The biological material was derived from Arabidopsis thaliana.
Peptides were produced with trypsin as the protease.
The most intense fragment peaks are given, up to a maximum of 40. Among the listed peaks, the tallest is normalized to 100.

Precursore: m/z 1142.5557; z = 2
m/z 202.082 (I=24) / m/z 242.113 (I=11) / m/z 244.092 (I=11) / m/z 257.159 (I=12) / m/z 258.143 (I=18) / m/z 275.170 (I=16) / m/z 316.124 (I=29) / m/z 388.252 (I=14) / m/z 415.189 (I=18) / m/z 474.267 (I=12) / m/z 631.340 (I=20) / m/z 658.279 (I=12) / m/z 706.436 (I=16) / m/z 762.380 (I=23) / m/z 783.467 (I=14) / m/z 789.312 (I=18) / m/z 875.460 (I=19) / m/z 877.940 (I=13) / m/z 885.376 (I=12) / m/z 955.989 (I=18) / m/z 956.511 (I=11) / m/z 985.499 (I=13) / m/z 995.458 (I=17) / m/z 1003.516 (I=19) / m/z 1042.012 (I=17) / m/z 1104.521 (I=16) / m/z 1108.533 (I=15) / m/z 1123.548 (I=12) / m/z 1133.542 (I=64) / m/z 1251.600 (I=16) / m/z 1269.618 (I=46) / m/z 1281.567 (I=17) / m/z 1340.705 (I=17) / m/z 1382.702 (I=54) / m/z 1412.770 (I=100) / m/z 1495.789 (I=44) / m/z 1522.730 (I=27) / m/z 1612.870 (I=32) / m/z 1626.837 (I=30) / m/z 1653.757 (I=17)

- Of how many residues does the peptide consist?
  19 residues long.

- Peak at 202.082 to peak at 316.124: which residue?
  The spacing of 114.042 matches asparagine (N), whose residue mass is 114.043.

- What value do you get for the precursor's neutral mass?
  Neutral mass = 2 × (m/z − 1.00728) = 2283.097 Da.

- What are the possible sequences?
  SNNVDQMLLEHQLMNELQK, 0.99

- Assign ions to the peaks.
  202.082 [b2]; 244.092 [int DQ]; 257.159 [y2-H2O]; 258.143 [y2-NH3]; 275.170 [y2]; 316.124 [b3]; 388.252 [y3]; 415.189 [b4]; 631.340 [y5]; 658.279 [b6]; 762.380 [y6]; 789.312 [b7]; 875.460 [y7]; 877.940 [y14 2+]; 885.376 [b8-NH3]; 985.499 [y8-H2O]; 1003.516 [y8]; 1042.012 [y17 2+]; 1123.548 [y9-NH3]; 1133.542 [precursor-H2O 2+]; 1251.600 [y10-H2O]; 1269.618 [y10]; 1281.567 [b11]; 1382.702 [y11]; 1495.789 [y12]; 1522.730 [b13]; 1626.837 [y13]; 1653.757 [b14]